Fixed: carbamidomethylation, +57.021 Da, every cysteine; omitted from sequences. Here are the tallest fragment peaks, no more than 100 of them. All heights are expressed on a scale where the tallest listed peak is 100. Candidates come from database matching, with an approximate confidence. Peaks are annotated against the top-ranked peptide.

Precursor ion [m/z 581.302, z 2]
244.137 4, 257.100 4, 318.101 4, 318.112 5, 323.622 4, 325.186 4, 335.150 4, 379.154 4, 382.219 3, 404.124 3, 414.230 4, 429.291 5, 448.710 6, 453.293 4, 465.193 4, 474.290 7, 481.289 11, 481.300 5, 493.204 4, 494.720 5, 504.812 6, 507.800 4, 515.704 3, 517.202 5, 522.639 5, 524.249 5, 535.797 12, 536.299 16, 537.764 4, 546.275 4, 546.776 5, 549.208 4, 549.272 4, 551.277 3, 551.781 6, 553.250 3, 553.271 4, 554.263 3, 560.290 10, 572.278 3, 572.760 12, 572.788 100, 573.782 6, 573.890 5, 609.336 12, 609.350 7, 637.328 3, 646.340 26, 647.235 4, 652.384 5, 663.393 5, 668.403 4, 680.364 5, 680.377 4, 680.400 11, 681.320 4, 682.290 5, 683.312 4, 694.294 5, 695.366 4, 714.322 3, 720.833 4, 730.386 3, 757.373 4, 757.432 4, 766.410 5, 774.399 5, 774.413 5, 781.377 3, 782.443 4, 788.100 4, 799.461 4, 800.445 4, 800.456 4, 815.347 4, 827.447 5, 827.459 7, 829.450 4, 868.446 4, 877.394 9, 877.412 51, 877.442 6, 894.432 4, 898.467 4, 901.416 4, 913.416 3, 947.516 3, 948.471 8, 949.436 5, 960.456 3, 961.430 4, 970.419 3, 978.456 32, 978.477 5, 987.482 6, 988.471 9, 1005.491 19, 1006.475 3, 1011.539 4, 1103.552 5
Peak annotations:
y2 +CR: 335.150
y4 +AF: 553.250
y5 +Q: 681.320
y7 +PV: 877.442
y8 +A: 948.471
y9 +G: 1005.491
b4: 382.219
b5 +V: 481.289
b6 +Q: 609.350
b7 +A: 680.377
b8 +F: 827.447
b8++: 414.230
b9 +C: 987.482
y3-NH3: 465.193
y9-NH3: 988.471
a5: 453.293
a7: 652.384
a8: 799.461
parent-NH3++: 572.788
int. PVQ: 325.186
Best candidate: RGAPVQAFCR
Estimated confidence: 99%
Modified residues: only the fixed ones
Formula: C49H80N18O13S
Monoisotopic mass: 1160.5873 Da
Protein match: pyruvate synthase (NEF87_002291, A0ABY6HTW7)
Residues: 45-54
Protein's organism: Candidatus Lokiarchaeum
Measured neutral mass: 1160.589 Da
Stretches of unproven order: none

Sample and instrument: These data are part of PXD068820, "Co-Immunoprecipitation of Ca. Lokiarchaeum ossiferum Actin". organism=Candidatus Lokiarchaeum ossiferum. Sample details: material: formaldehyde-crosslinked cell lysate; treatment: IgG beads (control); extract: immunoprecipitation, on-bead digest. The proteins had been digested by trypsin. Which instrument? timsTOF HT.